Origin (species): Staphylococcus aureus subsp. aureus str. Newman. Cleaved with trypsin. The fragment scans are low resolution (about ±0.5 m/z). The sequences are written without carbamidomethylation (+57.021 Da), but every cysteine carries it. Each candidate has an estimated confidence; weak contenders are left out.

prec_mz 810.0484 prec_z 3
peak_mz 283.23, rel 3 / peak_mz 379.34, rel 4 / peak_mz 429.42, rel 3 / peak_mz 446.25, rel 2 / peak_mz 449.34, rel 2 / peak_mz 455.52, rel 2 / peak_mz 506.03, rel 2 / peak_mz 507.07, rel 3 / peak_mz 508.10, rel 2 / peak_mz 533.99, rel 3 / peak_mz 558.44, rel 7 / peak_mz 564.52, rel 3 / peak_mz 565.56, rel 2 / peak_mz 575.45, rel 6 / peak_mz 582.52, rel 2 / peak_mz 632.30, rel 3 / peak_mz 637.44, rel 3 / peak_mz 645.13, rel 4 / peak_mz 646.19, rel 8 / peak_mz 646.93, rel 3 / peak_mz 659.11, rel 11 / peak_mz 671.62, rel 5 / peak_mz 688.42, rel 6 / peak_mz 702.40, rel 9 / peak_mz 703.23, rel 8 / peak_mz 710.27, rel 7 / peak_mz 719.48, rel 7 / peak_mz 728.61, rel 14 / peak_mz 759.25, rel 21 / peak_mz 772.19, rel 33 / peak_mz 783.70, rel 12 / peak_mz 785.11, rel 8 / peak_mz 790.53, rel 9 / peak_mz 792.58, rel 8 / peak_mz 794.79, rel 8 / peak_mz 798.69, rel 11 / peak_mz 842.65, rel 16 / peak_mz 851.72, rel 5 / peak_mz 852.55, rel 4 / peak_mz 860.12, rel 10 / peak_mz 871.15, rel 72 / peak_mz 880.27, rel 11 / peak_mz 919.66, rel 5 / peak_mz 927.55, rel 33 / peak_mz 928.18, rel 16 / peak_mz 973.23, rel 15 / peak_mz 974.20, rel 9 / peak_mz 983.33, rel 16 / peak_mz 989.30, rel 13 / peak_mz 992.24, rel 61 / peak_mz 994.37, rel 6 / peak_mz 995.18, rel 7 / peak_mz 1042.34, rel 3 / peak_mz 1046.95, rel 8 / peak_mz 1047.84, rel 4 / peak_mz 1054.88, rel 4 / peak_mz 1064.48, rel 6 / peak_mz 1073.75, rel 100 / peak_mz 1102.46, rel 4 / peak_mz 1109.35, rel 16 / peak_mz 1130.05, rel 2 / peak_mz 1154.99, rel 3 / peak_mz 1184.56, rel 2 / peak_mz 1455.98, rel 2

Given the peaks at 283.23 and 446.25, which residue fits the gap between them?
A residue mass of 163.06, that of tyrosine (Y), matches the observed gap of 163.02.

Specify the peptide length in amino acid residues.
21 residues long.

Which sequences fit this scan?
NPAYEIGDIYEEDVTPKDFGR (0.99)

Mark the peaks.
y18(2+) at 1073.75, y15(2+) at 871.15, y17(2+) at 992.24, y20(3+) at 772.19, y16(2+) at 927.55, y14(2+) at 842.65, y17-H2O(2+) or y17-NH3(2+) at 983.33, y19(2+) at 1109.35, b9 at 973.23, y12(2+) at 728.61, y6-NH3 at 702.40, b9+i at 974.20, y13(2+) at 785.11, b6 at 688.42, y8 at 919.66, y3 at 379.34, b3 at 283.23, y11(2+) at 646.93, b4 at 446.25